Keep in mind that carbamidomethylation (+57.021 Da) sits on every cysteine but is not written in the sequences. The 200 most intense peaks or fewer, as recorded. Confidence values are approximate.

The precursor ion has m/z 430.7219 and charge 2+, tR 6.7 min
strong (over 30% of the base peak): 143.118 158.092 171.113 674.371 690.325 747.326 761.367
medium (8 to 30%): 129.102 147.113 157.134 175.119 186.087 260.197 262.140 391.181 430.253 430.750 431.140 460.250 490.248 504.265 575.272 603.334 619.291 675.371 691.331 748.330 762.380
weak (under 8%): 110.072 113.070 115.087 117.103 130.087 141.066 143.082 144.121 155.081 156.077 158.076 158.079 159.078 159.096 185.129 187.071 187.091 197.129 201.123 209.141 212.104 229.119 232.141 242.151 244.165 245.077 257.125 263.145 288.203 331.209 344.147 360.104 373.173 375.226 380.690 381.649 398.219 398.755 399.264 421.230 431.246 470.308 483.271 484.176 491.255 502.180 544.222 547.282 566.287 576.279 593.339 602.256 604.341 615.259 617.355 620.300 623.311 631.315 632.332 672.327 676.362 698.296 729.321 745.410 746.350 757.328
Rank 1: VAADEDLK, 99%
Modified residues: none | Calculated monoisotopic mass: 859.4287 Da | Matched intensity: 45% | Bond coverage: 7 of 7 | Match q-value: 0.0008 | Precursor neutral mass: 859.429 Da
Matched peaks: 115.087 int AA-CO; 129.102 y1-H2O; 130.087 y1-NH3; 143.082 int AA; 143.118 a2; 144.121 a2 iso1; 147.113 y1; 159.078 int AD-CO; 171.113 b2; 187.071 int AD; 201.123 int DL-CO; 229.119 int DL; 242.151 b3; 245.077 int DE; 260.197 y2; 360.104 int DED; 375.226 y3; 431.140 int ADED; 504.265 y4; 619.291 y5; 620.300 y5 iso1; 672.327 y6-H2O; 690.325 y6; 691.331 y6 iso1; 761.367 y7

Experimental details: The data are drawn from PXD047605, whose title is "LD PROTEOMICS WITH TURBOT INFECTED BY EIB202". The sample analysed here came from Scophthalmus maximus. Conditions of this sample: material: liver lipid droplets; time: 48 hours post-injection; treatment: PBS injection (control). The digest was prepared with trypsin. Spectra were recorded on Q Exactive HF using HCD fragmentation.